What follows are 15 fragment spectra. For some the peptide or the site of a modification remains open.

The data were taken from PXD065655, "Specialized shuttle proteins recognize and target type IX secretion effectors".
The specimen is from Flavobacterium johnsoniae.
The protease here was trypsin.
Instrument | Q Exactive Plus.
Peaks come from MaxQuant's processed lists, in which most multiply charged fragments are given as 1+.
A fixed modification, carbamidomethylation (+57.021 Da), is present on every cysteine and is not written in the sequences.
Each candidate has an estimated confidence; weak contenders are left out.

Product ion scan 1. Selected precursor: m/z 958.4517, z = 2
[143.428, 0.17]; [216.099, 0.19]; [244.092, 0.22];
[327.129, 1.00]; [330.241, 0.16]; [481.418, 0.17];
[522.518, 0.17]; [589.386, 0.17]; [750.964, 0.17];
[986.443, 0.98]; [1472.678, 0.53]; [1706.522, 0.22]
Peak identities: y8 = 986.443, y12 = 1472.678, b2 = 244.092, b3-H2O = 327.129, a2 = 216.099
Best match: NETVPEFIPGYYEETK (confidence 0.60)
Observed mass: 1914.889 Da

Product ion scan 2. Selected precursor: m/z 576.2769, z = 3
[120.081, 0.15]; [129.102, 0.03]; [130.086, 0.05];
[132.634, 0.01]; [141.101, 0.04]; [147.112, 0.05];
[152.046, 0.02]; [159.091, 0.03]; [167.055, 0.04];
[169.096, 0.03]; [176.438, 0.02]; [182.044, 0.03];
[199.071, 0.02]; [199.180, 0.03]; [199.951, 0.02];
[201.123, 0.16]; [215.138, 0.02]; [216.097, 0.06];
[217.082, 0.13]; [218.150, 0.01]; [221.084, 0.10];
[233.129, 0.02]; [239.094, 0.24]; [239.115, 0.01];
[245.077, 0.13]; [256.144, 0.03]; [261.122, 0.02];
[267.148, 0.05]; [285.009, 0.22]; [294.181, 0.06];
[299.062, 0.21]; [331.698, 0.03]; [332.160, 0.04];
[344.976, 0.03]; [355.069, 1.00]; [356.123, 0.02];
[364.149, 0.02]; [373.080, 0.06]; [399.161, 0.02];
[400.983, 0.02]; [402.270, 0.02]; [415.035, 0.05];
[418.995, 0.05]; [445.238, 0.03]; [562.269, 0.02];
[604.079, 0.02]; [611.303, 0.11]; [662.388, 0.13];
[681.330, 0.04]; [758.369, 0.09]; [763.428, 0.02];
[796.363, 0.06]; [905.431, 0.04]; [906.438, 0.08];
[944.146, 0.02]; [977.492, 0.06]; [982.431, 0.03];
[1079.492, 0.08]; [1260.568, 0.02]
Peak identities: y1 = 147.112, y2 = 218.150, y4 = 402.270, y6 = 662.388, y6^2 = 331.698, y7 = 763.428, y1-H2O = 129.102, y1-NH3 = 130.086, a2 = 201.123, imm(F) = 120.081
Best match: DINTEFDETPYALAK (confidence 0.90)
Elemental formula: C77H115N17O28
Taxon: Flavobacterium johnsoniae
Observed mass: 1725.809 Da
Stretches of unproven order: D1-E8, P10-Y11, A12-L13

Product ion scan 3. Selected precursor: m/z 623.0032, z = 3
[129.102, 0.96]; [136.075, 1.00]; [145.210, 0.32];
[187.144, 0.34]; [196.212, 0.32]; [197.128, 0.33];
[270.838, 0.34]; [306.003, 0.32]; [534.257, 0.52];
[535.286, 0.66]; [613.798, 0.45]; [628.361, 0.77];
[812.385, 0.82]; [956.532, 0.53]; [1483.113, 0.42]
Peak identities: y4 = 535.286, y7 = 812.385, b6 = 628.361, b9 = 956.532, y1-H2O = 129.102, imm(Y) = 136.075
Best match: KGIITDISQVGGYPQYK (confidence 0.90)
Elemental formula: C85H135N21O26
Taxon: Flavobacterium johnsoniae
Observed mass: 1865.988 Da
Stretches of unproven order: K1-D6, I7-Q9, G11-Y13, P14-K17

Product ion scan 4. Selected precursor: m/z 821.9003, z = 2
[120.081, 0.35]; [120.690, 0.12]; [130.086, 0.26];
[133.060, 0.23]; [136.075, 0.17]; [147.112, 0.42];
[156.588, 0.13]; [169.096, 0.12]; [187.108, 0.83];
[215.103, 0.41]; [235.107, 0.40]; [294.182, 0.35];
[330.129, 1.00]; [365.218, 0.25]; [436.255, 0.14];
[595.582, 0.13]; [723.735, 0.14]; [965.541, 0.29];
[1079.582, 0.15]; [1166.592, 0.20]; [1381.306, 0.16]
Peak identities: y1 = 147.112, y2 = 294.182, y3 = 365.218, y4 = 436.255, y9 = 965.541, y10 = 1079.582, y11 = 1166.592, b2 = 215.103, b3 = 330.129, y1-NH3 = 130.086, a2 = 187.108, internal FS = 235.107, imm(F) = 120.081
Best match: DVDFSNTDLSLAAFK (confidence 0.99)
Elemental formula: C73H111N17O26
Taxon: Flavobacterium johnsoniae
Observed mass: 1641.786 Da
Stretches of unproven order: D1-V2, T7-L11

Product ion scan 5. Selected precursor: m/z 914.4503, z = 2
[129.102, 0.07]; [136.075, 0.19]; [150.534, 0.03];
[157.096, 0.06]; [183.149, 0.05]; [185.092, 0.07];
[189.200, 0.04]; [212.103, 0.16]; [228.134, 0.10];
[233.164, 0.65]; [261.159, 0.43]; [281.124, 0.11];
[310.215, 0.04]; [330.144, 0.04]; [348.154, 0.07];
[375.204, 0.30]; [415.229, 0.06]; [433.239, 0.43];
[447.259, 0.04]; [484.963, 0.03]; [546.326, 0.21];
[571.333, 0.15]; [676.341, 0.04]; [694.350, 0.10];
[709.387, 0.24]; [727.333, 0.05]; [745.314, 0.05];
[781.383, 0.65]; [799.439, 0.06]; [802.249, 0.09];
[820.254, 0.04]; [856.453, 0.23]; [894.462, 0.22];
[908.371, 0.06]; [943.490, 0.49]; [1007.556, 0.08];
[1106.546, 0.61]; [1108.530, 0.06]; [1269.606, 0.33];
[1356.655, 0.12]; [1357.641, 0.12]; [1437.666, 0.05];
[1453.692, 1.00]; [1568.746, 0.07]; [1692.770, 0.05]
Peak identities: y4 = 433.239, y5 = 546.326, y6 = 709.387, y7 = 856.453, y8 = 943.490, y9 = 1106.546, y10 = 1269.606, y11 = 1356.655, y12 = 1453.692, b2 = 261.159, b3 = 375.204, y1-H2O = 129.102, y4-H2O = 415.229, a2 = 233.164, internal PS-CO = 157.096, internal PS = 185.092, internal NP = 212.103, internal LN = 228.134, internal PSY-H2O = 330.144, internal PSY = 348.154, internal PSYYSF = 745.314, imm(Y) = 136.075
Best match: FLNPSYYSFYIGTQK (confidence 0.99)
Elemental formula: C89H122N18O24
Taxon: Flavobacterium johnsoniae
Observed mass: 1826.886 Da
Stretches of unproven order: F1-L2, G12-K15

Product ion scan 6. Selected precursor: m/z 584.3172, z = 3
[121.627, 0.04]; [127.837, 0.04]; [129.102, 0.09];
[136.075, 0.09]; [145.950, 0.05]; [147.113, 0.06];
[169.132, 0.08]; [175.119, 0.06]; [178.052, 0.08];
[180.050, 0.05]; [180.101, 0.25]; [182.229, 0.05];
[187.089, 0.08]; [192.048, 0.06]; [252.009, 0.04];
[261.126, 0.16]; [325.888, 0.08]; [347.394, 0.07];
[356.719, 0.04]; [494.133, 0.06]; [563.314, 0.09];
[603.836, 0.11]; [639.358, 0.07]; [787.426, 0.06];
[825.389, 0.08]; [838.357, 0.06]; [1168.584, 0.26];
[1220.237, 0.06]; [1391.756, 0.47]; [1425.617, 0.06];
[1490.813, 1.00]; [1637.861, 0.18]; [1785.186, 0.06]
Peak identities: y1 = 175.119, y11^2 = 603.836, y12^2 = 639.358, y13 = 1391.756, y14 = 1490.813, y15 = 1637.861, b2 = 261.126
Best match: IM[Oxidation]VNAHEAVRPTGIAR (confidence 0.90)
Elemental formula: C74H127N25O22S
Observed mass: 1749.930 Da
Stretches of unproven order: H6-A15

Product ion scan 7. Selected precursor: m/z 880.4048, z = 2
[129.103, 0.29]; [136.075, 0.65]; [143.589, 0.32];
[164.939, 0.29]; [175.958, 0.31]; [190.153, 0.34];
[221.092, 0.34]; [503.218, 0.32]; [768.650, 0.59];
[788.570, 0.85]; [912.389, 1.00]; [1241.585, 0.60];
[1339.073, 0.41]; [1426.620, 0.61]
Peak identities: y7 = 912.389, y12 = 1426.620, b2 = 221.092, y1-H2O = 129.103, imm(Y) = 136.075
Best match: YGIDASQLTEEEYNK (confidence 0.60)
Observed mass: 1758.795 Da

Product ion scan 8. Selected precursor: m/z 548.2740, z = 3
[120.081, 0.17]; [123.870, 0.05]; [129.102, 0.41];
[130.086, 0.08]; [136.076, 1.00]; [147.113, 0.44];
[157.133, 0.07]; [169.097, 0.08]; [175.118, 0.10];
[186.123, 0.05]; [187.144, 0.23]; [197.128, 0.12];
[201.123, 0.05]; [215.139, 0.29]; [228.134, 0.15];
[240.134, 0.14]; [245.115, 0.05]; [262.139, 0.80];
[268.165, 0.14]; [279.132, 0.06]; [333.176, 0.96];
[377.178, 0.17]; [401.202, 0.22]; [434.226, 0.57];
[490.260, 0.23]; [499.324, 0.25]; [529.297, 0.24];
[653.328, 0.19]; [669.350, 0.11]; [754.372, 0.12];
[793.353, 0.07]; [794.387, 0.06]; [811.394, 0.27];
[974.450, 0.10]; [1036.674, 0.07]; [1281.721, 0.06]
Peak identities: y1 = 175.118, y3 = 377.178, y4 = 490.260, y5 = 653.328, y6 = 754.372, y7 = 811.394, y8 = 974.450, b2 = 228.134, b6 = 669.350, imm(Y) = 136.076
Best match: VQIEQAYGTYIDSR (confidence 0.99)
Elemental formula: C72H111N19O25
Taxon: Flavobacterium johnsoniae
Observed mass: 1641.800 Da
Stretches of unproven order: V1-Q2, I3-A6, D12-S13

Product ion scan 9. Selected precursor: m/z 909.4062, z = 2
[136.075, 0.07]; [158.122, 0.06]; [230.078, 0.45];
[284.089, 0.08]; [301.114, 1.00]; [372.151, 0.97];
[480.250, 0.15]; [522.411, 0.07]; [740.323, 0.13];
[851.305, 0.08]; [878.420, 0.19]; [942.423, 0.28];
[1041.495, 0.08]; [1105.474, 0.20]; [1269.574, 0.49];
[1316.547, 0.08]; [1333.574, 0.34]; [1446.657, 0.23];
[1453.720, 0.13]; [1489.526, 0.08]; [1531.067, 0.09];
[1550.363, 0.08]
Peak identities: y4 = 480.250, y6 = 740.323, y8 = 942.423, y9 = 1105.474, y11 = 1333.574, y12 = 1446.657, b2 = 230.078, b3 = 301.114, b4 = 372.151, y9-CH4SO = 1041.495, y11-CH4SO = 1269.574, y11-NH3 = 1316.547, b3-NH3 = 284.089, imm(Y) = 136.075
Best match: NDAAINNYTTMESM[Oxidation]VK (confidence 0.95)
Elemental formula: C74H120N20O29S2
Taxon: Flavobacterium johnsoniae
Observed mass: 1816.798 Da
Stretches of unproven order: N1-D2, M11-E12, S13-K16

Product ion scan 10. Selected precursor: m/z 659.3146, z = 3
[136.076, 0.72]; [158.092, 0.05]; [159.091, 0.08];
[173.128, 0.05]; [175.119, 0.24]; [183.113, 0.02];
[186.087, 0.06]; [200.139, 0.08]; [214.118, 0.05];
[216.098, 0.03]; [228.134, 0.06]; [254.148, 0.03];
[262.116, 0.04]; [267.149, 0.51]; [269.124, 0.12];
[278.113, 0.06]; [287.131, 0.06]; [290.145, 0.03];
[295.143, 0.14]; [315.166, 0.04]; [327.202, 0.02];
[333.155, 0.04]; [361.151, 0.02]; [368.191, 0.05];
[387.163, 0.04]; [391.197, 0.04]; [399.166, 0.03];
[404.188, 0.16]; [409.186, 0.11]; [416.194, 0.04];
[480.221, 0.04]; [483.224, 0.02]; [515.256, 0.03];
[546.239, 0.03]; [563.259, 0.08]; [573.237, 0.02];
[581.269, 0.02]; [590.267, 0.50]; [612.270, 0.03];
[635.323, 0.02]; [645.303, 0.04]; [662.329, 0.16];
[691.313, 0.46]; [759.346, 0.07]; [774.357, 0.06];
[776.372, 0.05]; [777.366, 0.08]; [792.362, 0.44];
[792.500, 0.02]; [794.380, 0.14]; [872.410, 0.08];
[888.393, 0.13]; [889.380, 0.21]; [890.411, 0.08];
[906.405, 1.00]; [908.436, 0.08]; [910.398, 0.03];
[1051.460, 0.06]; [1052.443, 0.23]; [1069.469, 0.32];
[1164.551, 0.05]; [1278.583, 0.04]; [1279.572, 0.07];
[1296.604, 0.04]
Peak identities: y1 = 175.119, y2 = 290.145, y3 = 404.188, y4 = 590.267, y5 = 691.313, y6 = 792.362, y7 = 906.405, y8 = 1069.469, y10 = 1296.604, b2 = 295.143, b3 = 409.186, b4 = 480.221, b5 = 581.269, b7 = 794.380, y1-NH3 = 158.092, y3-NH3 = 387.163, y4-NH3 = 573.237, y6-H2O = 774.357, y7-H2O = 888.393, y7-NH3 = 889.380, y8-H2O = 1051.460, y8-NH3 = 1052.443, y9-H2O = 1164.551, y10-H2O = 1278.583, y10-NH3 = 1279.572, b5-H2O = 563.259, b6-H2O = 662.329, b7-H2O = 776.372, a2 = 267.149, internal NA = 186.087, internal NL-CO = 200.139, internal VN = 214.118, internal NT = 216.098, internal NL = 228.134, internal FN = 262.116, internal YN = 278.113, internal TVN = 315.166, internal VNL = 327.202, internal FNA = 333.155, internal NLY = 391.197, imm(Y) = 136.076, imm(W) = 159.091
Best match: FFNATVNLYNTTWNDR (confidence 0.99)
Elemental formula: C90H126N24O27
Observed mass: 1974.922 Da
Stretches of unproven order: none

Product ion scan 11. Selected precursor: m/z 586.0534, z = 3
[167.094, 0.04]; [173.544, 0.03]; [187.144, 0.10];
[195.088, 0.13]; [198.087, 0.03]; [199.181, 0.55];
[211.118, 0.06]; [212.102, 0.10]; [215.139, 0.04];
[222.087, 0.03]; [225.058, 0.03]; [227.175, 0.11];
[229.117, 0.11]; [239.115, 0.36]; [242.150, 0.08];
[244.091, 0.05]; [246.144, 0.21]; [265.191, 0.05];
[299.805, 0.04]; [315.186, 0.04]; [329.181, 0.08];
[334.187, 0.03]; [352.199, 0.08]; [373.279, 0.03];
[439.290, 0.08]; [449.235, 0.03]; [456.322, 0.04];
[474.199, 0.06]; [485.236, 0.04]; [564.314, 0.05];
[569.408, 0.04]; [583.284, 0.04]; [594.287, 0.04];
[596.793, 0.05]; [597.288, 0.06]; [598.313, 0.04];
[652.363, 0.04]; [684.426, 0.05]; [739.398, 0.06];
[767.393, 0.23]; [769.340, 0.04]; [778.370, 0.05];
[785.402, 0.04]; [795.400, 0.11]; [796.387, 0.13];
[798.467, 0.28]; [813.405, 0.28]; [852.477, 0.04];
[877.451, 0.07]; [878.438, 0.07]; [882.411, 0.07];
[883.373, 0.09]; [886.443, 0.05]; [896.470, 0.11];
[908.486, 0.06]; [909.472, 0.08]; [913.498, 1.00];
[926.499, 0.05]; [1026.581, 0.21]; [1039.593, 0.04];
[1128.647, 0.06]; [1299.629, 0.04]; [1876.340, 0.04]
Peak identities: b2 = 215.139, a2 = 187.144
Best match: ITVKVIGILNKIGLFK (confidence 0.60)
Observed mass: 1755.138 Da

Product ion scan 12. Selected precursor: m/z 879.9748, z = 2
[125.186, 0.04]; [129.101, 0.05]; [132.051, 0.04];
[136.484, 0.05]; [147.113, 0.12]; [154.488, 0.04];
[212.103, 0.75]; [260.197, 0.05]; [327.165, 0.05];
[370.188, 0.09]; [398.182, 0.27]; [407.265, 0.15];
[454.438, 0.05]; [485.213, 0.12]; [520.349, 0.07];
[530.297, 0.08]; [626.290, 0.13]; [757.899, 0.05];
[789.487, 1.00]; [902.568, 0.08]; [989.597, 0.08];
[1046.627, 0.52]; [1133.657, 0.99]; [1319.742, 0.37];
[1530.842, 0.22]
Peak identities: y1 = 147.113, y2 = 260.197, y3 = 407.265, y4 = 520.349, y7 = 789.487, y8 = 902.568, y9 = 989.597, y10 = 1046.627, y11 = 1133.657, y12 = 1319.742, y14 = 1530.842, b5 = 626.290, y1-H2O = 129.101, internal PN = 212.103, internal PNW = 398.182, internal PNWS = 485.213, internal PATLF = 530.297
Best match: IDPNWSGSIPATLFIK (confidence 0.99)
Elemental formula: C83H127N19O23
Taxon: Flavobacterium johnsoniae
Observed mass: 1757.935 Da
Stretches of unproven order: I1-D2, P3-N4, P10-T12

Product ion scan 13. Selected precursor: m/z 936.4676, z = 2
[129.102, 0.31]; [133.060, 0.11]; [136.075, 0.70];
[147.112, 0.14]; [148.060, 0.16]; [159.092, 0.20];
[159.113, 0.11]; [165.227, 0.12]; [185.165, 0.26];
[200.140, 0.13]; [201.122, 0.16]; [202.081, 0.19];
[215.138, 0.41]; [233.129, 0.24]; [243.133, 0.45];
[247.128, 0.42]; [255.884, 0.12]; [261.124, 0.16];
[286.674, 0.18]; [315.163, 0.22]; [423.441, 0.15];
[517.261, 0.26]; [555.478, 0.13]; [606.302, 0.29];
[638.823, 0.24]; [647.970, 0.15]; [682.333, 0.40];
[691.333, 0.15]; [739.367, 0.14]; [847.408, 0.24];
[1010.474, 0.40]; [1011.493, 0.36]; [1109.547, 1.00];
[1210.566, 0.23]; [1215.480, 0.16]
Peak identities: y1 = 148.060, y2 = 247.128, b2 = 243.133, b8 = 1010.474, b9 = 1109.547, b6-H2O = 682.333, b12-NH3^2 = 691.333, a2 = 215.138, internal VT = 201.122, internal SN = 202.081, internal SNI = 315.163, imm(Y) = 136.075
Best match: IEVDKDFYVTTSNIVE (confidence 0.90)
Elemental formula: C84H130N18O30
Observed mass: 1870.921 Da
Stretches of unproven order: I1-E2, V3-Y8, T10-I14

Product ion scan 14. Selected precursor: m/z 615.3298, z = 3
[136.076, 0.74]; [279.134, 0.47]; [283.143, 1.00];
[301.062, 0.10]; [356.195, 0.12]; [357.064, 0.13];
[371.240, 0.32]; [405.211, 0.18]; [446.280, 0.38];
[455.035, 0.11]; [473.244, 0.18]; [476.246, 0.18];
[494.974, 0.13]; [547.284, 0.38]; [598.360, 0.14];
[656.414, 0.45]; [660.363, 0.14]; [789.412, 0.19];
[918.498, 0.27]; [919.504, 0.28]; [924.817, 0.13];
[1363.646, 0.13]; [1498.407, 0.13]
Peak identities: y5 = 405.211, y6 = 476.246, y7 = 547.284, y8 = 660.363, y9 = 789.412
Best match: STDNLAVVLAAELAAGGGSK (confidence 0.90)
Elemental formula: C78H134N22O29
Taxon: Flavobacterium johnsoniae
Observed mass: 1842.968 Da
Stretches of unproven order: S1-A11, G16-K20

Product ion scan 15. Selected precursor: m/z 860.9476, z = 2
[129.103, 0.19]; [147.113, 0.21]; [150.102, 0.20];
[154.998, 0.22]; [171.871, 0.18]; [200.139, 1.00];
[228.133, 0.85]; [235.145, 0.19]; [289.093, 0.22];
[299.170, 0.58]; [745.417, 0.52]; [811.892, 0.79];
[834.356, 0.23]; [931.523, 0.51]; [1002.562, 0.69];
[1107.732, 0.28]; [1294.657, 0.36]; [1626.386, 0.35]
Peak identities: y1 = 147.113, y7 = 745.417, y9 = 931.523, y10 = 1002.562, y12 = 1294.657, b2 = 228.133, b3 = 299.170, y1-H2O = 129.103, a2 = 200.139
Best match: NIAQYEASVSNNVAIK (confidence 0.90)
Elemental formula: C74H121N21O26
Taxon: Flavobacterium johnsoniae
Observed mass: 1719.881 Da
Stretches of unproven order: N1-I2, Y5-E6, S8-V9, S10-I15